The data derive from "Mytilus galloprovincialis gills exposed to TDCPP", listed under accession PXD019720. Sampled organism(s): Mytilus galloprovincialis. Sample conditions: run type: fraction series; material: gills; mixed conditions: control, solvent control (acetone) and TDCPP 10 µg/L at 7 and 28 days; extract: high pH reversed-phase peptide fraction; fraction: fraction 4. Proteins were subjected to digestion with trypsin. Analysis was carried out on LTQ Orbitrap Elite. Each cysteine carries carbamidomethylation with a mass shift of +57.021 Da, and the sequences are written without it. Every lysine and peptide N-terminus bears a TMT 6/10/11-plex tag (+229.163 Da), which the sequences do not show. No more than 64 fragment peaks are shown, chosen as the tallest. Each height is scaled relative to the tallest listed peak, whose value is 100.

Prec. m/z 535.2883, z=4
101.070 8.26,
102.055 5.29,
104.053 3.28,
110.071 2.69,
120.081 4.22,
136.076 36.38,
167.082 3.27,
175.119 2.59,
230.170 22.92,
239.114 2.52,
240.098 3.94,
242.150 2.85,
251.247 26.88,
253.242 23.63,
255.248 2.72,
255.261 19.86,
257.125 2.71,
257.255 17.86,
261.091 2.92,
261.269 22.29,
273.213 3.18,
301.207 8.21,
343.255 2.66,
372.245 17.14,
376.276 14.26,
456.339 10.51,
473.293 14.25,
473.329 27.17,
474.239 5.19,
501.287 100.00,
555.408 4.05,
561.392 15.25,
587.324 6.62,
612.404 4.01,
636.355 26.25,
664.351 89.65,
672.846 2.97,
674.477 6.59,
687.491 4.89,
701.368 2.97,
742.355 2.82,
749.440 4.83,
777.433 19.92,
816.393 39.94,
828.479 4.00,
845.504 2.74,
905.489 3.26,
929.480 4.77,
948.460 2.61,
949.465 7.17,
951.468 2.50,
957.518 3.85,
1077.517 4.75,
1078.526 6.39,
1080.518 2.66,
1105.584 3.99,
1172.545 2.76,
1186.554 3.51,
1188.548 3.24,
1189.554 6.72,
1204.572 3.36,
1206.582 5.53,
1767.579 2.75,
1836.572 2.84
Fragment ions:
- 101.07: imm Q
- 102.06: imm E
- 104.05: imm M
- 136.08: imm Y
- 230.17: cleaved tag
- 242.15: internal LQ
- 257.13: internal QQ
- 261.09: internal ME
- 273.21: a1+
- 301.21: b1+
- 372.25: b2+
- 376.28: y1+
- 473.29: a3+
- 473.33: y2+
- 501.29: b3+
- 612.40: y3-NH3+
- 636.36: a4+
- 664.35: b4+
- 672.85: y9-NH3++
- 749.44: a5+
- 777.43: b5+
- 828.48: y5-NH3+
- 845.50: y5+
- 905.49: b6+
- 957.52: y6-NH3+
- 1105.58: y7+
Proposed peptides:
1) AAEYLQQMESERPK (99%)
Mods: only the fixed ones | Monoisotopic mass: 2137.1243 Da | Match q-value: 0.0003 | Source protein: Actin-modulator (MGAL_10B082711, A0A8B6HGI4) | Residues: 220-233 | Organism: Mytilus galloprovincialis | Precursor neutral mass: 2137.124 Da | Stretches of unproven order: M8-E9, S10-R12